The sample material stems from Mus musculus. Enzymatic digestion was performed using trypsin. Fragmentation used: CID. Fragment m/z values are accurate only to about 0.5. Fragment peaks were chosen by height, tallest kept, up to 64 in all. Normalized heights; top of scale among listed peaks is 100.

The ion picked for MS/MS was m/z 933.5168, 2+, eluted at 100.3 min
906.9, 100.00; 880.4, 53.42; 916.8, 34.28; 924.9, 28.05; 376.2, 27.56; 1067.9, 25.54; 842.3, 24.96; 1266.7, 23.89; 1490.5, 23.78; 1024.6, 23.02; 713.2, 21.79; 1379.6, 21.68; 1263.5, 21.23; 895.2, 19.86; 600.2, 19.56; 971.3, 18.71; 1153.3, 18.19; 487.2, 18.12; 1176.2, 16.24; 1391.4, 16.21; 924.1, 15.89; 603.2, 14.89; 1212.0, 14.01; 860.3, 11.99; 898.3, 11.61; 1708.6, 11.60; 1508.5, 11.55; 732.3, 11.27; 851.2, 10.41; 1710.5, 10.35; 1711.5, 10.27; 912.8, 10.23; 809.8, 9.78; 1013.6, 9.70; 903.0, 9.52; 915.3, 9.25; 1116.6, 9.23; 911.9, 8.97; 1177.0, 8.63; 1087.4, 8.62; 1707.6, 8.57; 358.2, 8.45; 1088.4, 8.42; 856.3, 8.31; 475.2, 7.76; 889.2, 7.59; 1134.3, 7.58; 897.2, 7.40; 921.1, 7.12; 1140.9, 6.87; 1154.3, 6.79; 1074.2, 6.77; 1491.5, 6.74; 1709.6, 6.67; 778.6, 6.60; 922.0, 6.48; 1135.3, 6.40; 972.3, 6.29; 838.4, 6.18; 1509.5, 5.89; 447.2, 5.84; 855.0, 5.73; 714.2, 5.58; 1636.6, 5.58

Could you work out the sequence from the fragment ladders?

Charge 2+ and m/z 933.5168 put the neutral mass of the precursor at 1865.019 Da.

y series (read from the C-terminus; start 19.018, water plus a proton):
y1 376.2: +357.2 = K(+229.16)
y2 475.2: +99.0 = V
y3 603.2: +128.0 = Q
y4 732.3: +129.1 = E
y5 895.2: +162.9 = Y
y6 1024.6: +129.4 = E
y7 1153.3: +128.7 = E
y8 1266.7: +113.4 = L/I
y9 1379.6: +112.9 = L/I
y10 1508.5: +128.9 = E
MH+ exceeds the last y ion by 357.5, corresponding to Q with the terminal +229.16

b ladder, read from the N-terminal end, beginning with a proton (1.007):
b1 358.2: +357.2 = Q with the terminal +229.16
b2 487.2: +129.0 = E
b3 600.2: +113.0 = L/I
b4 713.2: +113.0 = L/I
b5 842.3: +129.1 = E
b6 971.3: +129.0 = E
b7 1134.3: +163.0 = Y
b8 1263.5: +129.2 = E
b9 1391.4: +127.9 = Q
b10 1490.5: +99.1 = V
From the final b ion to the full peptide (MH+, water subtracted): 357.5 = K(+229.16)

The matched peptide reads (tmt)-QELLEEYEQVK(tmt) and has a calculated mass of 1865.019 Da. Note that the steps do not separate L from I.

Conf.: 99%
Fragment assignments: 376.2 -> y1, 475.2 -> y2, 603.2 -> y3, 732.3 -> y4, 895.2 -> y5, 1024.6 -> y6, 1153.3 -> y7, 1266.7 -> y8, 1379.6 -> y9, 1508.5 -> y10, 358.2 -> b1, 487.2 -> b2, 600.2 -> b3, 713.2 -> b4, 842.3 -> b5, 971.3 -> b6, 1134.3 -> b7, 1263.5 -> b8, 1391.4 -> b9, 1490.5 -> b10, 924.1 -> precursor-H2O++, 972.3 -> b6 M+1, 1154.3 -> y7 M+1, 1509.5 -> y10 M+1